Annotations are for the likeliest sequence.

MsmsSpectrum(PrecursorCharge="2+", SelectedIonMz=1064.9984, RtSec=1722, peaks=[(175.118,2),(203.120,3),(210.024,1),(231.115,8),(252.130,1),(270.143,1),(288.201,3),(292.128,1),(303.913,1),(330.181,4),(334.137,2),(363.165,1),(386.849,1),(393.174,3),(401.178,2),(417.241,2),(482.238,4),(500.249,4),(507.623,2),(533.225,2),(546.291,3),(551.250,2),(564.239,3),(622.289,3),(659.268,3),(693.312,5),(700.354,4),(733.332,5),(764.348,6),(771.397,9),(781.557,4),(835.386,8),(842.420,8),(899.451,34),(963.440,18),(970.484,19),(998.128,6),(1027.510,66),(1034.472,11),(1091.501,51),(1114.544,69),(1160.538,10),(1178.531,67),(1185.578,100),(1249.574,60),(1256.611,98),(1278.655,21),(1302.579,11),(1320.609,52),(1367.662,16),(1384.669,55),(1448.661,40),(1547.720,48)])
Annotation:
m/z 175.12: y_1 +R
m/z 288.20: y_2 +L
m/z 417.24: y_3 +E
m/z 546.29: y_4 +E
m/z 693.31: y_5 +M(+15.99)
m/z 764.35: y_6 +A
m/z 835.39: y_7 +A
m/z 963.44: y_9 +GA
m/z 1034.47: y_10 +A
m/z 1091.50: y_11 +G
m/z 1178.53: y_12 +S
m/z 1249.57: y_13 +A
m/z 1320.61: y_14 +A
m/z 1448.66: y_15 +Q
m/z 231.12: b_2 +MV
m/z 330.18: b_3 +V
m/z 700.35: y_6-CH4SO
m/z 899.45: y_9-CH4SO
m/z 970.48: y_10-CH4SO
m/z 1027.51: y_11-CH4SO
m/z 1160.54: y_12-H2O
m/z 1185.58: y_13-CH4SO
m/z 1256.61: y_14-CH4SO
m/z 1302.58: y_14-H2O
m/z 1384.67: y_15-CH4SO
m/z 1547.72: y_16-CH4SO
m/z 500.25: b_5-H2O
m/z 203.12: a_2
m/z 393.17: int. TYQ
ID: MVVSTYQAASGAGAAAM(+15.99)EELR - 0.99
Mods: oxidation on M17
Calculated mass: 2127.9929 Da
Explained intensity: 82%
Bond coverage: 16 of 20
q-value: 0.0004
Protein match: aspartate-semialdehyde dehydrogenase (PPAR00522_LOCUS15410, A0A7S0V6D5)
Protein positions: 185-205
Order not fixed by the main ion series: M1-V2, S4-Y6, G13-A14

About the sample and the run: Sampled organism(s): Polytomella sp. SAG 198.80. The sample: strain: SAG 198.80; material: cells; medium: HAP medium with acetate (1 gC/L); time: exponential growth phase. Protein cleavage by trypsin. The experiment used Q Exactive HF as its mass spectrometer.